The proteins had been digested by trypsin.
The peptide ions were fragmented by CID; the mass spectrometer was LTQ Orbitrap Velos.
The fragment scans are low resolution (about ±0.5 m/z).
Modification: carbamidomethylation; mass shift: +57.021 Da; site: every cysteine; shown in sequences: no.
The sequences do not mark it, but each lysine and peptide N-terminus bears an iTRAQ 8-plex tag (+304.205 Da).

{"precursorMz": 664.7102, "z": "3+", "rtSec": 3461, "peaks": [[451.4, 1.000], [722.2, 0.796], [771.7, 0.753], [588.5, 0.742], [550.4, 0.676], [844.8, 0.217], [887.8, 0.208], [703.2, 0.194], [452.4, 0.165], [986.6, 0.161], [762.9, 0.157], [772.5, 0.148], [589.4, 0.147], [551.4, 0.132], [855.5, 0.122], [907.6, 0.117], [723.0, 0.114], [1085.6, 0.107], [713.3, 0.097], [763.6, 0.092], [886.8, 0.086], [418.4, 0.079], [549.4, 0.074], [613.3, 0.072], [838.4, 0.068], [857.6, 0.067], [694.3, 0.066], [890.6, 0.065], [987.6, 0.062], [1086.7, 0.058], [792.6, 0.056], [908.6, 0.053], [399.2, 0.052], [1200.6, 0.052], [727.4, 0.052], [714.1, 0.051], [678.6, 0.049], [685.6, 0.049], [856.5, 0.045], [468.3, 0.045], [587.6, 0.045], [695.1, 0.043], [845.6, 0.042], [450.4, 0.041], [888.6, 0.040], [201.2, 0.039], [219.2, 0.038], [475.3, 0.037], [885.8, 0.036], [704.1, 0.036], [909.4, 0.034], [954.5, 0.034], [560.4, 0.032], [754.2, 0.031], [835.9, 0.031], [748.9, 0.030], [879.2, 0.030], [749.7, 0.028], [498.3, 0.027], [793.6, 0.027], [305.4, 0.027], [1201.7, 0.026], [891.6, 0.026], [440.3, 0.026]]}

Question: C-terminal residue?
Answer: K, lysine.

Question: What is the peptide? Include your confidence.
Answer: {"LGLPGDEVDNQVK": 0.99}

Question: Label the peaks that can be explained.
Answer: 418.4 b1 | 451.4 y1 | 452.4 y1 iso1 | 475.3 b2 | 550.4 y2 | 551.4 y2 iso1 | 588.5 b3 | 589.4 b3 iso1 | 678.6 y3 | 685.6 b4 | 703.2 y10++ | 722.2 b11++ | 771.7 b12++ | 792.6 y4 | 793.6 y4 iso1 | 857.6 b6 | 890.6 y5-NH3 | 891.6 y5-NH3 iso1 | 907.6 y5 | 908.6 y5 iso1 | 986.6 b7 | 987.6 b7 iso1 | 1085.6 b8 | 1086.7 b8 iso1 | 1200.6 b9 | 1201.7 b9 iso1

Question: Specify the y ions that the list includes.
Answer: y1, y2, y3, y4, y5 and y10.

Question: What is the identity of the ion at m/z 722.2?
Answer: The peak at m/z 722.2 comes from b11++, that is, the first 11 residues (LGLPGDEVDNQ), charge 2+.

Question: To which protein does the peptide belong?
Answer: DNA-dependent protein kinase catalytic subunit (Prkdc, D3ZTN0, Rattus norvegicus), residues 2703 to 2715 (other genes whose proteins hold it: 1).